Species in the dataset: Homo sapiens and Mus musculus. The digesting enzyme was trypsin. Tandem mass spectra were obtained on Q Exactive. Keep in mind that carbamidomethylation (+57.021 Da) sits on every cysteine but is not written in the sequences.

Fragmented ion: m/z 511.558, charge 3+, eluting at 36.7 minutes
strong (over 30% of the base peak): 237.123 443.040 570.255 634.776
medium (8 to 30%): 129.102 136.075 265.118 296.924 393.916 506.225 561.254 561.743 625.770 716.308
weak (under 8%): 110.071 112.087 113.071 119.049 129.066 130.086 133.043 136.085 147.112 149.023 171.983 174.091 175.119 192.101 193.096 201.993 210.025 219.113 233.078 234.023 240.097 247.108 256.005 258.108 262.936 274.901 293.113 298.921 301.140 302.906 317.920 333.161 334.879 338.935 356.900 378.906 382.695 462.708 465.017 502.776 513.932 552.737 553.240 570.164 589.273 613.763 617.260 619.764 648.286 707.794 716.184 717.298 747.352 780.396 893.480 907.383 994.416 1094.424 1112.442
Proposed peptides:
* TYQ[+0.9840]QSCVSSCRR (confidence 0.98)
Modified residues: deamidation on Q3
Elemental formula: C59H97N21O23S2
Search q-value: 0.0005
Source protein: Keratin-associated protein 11-1 (KRTAP11-1, Q8IUC1)
Precursor neutral mass: 1531.652 Da
Order taken from the database: S8-R11
Matched peaks:
112.09 → immonium R-NH3
133.04 → immonium C(cam)
136.08 → immonium Y
175.12 → y1+
237.12 → a2+
247.11 → b2-H2O+
258.11 → Q[+0.9840]Q internal
265.12 → b2+
293.11 → YQ[+0.9840] internal
333.16 → y5++
382.70 → y6++
462.71 → y7++
506.23 → y8++
561.25 → y4-NH3+
561.74 → y9-NH3++
570.26 → y9++
625.77 → y10-H2O++
634.78 → y10++
648.29 → y5-NH3+
707.79 → y11-NH3++
716.31 → y11++
747.35 → y6-NH3+
907.38 → y7-NH3+
994.42 → y8-NH3+